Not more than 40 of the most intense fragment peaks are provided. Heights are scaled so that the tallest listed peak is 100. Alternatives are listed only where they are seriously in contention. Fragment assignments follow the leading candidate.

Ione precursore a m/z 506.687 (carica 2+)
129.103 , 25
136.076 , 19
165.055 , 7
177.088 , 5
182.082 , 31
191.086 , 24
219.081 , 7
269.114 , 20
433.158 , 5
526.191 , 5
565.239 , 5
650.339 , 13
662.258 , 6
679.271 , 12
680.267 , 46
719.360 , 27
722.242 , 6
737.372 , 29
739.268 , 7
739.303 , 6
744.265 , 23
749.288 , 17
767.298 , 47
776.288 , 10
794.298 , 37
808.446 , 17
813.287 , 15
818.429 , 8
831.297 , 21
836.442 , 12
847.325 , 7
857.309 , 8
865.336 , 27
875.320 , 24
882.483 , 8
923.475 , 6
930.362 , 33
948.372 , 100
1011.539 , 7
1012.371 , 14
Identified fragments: y1 +Y = 182.08, y2 +S = 269.11, y6 = 679.27, y7 +D = 794.30, y8 +A = 865.34, b2 +M(ox)A = 219.08, b7 = 744.27, b8 +S = 831.30, y7-H2O = 776.29, y8-H2O = 847.33, b6-CH4SO = 565.24, b7-CH4SO = 680.27, b8-CH4SO = 767.30, b8-H2O = 813.29, a2 = 191.09, prec = 1012.37, imm Y = 136.08
Candidate: M(ox)ADGHTDSY (99%)
PTMs: oxidation on M1; Chemical formula: C40H57N11O18S; Backbone bonds with an ion: 5 of 8; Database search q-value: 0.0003; Protein: Liprin-alpha-1 (PPFIA1, Q13136); Residues: 538-546; Precursor neutral mass: 1011.359 Da

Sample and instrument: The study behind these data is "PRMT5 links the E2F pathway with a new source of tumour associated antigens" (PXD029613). Material from Homo sapiens was analysed. Conditions of this sample: strain: HCT116; material: colon cancer cells. Which protease was used? None; the peptides were measured undigested. Instrument for these spectra: Orbitrap Fusion Lumos.